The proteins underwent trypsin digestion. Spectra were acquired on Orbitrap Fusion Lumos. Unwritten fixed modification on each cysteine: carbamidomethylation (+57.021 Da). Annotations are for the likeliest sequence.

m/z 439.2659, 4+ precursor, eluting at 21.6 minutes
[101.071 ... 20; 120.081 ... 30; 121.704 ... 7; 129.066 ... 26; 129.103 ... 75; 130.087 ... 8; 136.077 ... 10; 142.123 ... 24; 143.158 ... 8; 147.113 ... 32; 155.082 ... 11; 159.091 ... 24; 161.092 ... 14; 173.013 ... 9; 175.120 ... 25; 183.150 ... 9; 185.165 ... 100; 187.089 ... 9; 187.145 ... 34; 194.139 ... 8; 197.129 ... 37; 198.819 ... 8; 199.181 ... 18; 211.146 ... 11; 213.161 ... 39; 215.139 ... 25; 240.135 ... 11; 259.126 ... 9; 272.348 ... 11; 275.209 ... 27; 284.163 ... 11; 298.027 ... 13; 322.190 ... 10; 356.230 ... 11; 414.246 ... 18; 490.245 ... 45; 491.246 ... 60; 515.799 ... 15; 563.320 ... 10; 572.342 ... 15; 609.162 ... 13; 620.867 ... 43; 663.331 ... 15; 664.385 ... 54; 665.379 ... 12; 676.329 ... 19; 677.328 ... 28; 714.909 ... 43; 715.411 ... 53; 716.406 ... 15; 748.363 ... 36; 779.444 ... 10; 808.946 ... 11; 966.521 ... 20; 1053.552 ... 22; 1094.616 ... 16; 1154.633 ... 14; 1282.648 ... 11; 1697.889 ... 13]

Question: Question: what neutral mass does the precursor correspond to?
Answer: 1753.034 Da, obtained as 4 × (m/z − 1.00728).

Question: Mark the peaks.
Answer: 147.11 y1 +K; 275.21 y2 +K; 515.80 y8++; 572.34 y9++ +L; 620.87 y10++ +P; 414.25 y10+++; 664.39 y11++ +S; 714.91 y12++ +T; 213.16 b2 +VI; 129.10 y1-H2O; 130.09 y1-NH3; 185.17 a2; 715.41 y12++ 13C

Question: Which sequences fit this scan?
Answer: VILTSPLIRDELEKK
Estimated probability: 99%
Alternative assignments: nothing close

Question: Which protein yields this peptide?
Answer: Spermatid perinuclear RNA-binding protein (STRBP, Q96SI9), residues 162 to 176.